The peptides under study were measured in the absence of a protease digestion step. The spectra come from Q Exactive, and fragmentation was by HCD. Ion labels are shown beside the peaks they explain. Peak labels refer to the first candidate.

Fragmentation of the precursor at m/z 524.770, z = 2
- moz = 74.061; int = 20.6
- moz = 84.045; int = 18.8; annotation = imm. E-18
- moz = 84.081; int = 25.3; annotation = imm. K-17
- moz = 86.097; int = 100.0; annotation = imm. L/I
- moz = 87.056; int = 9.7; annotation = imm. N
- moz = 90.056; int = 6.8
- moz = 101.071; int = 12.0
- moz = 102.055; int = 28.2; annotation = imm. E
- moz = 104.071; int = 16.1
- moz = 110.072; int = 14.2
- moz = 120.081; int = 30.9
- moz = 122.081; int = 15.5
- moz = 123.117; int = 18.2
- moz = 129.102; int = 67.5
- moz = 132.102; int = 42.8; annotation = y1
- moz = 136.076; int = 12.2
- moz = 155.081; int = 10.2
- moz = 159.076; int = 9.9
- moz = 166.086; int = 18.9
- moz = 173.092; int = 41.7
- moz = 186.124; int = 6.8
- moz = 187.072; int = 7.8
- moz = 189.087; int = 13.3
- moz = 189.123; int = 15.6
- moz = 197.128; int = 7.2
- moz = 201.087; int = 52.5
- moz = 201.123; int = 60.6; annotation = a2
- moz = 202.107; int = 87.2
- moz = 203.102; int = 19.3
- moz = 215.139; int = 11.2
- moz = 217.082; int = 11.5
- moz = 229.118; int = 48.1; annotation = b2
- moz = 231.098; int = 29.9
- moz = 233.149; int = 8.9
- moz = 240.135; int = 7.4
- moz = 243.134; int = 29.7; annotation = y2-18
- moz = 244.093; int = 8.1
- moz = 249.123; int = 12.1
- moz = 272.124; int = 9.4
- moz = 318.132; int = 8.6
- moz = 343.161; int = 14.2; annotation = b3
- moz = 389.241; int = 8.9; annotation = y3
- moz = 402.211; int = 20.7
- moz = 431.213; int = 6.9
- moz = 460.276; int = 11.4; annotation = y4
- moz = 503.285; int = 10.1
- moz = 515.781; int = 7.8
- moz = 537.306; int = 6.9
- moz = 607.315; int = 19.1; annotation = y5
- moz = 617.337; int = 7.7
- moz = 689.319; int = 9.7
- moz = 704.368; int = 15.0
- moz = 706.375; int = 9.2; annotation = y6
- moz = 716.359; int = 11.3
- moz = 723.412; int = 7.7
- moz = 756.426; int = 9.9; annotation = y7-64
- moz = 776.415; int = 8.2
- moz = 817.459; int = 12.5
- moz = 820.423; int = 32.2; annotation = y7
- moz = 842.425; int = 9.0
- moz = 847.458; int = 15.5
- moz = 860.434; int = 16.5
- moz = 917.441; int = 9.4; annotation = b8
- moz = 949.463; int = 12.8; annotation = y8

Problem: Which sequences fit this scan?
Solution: VENVM[+15.9949]AKEI
Confidence: secure, 99%

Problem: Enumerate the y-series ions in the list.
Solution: y1, y3, y4, y5, y6, y7 and y8.

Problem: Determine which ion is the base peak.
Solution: m/z 86.097 is labelled imm. L/I, which refers to the immonium ion of leucine or isoleucine.

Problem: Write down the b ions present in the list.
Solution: b2, b3 and b8.

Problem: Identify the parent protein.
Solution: Interleukin-1 receptor-associated kinase-like 2 (IRAK2, O43187), residues 446 to 454.